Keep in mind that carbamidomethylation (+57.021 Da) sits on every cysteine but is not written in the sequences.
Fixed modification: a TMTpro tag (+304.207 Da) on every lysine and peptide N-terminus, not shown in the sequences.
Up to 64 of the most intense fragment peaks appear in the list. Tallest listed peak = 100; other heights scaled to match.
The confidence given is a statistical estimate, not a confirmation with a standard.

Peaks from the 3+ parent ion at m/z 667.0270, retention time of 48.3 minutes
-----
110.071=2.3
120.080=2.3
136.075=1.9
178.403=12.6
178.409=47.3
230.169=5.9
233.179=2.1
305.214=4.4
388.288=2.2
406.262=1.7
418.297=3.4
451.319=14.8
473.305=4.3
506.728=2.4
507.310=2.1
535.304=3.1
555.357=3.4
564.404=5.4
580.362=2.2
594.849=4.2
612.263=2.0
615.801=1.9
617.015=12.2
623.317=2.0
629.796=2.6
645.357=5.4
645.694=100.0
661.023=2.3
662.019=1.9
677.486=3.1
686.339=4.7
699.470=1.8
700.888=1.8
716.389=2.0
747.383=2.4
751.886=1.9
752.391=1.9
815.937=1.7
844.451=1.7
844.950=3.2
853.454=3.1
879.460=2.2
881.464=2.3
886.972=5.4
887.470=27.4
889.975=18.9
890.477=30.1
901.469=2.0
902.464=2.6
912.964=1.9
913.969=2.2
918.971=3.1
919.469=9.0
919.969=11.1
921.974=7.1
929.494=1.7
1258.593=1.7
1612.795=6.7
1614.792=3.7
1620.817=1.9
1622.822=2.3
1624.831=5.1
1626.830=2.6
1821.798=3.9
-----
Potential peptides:
1. TEM[+15.9949]ENEFVLIK and a sodium ion in place of a proton (+21.982 Da), position not fixed by the fragments: 40%
2. none of these: 60%
Observed mass: 1998.059 Da
What each peak is: 451.319 (y1), 564.404 (y2), 677.486 (y3), 594.849 (y7^2), 406.262 (b1), 535.304 (b2), 747.383 (b4-CH4SO), 1258.593 (b8-CH4SO), 507.310 (a2), 645.694 (precursor-CH4SO^3), 661.023 (precursor-H2O^3), 120.080 (imm. F), 305.214 (intact tag)

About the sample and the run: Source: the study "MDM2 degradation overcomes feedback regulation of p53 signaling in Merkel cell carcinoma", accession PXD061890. Sample source (organism): Homo sapiens. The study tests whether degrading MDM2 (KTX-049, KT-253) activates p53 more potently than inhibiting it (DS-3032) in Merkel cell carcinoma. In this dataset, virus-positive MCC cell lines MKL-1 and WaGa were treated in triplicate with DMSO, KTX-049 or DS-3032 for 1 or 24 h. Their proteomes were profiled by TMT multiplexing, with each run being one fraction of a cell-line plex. The digestion used trypsin. Recorded with HCD fragmentation (instrument: Orbitrap Fusion Lumos).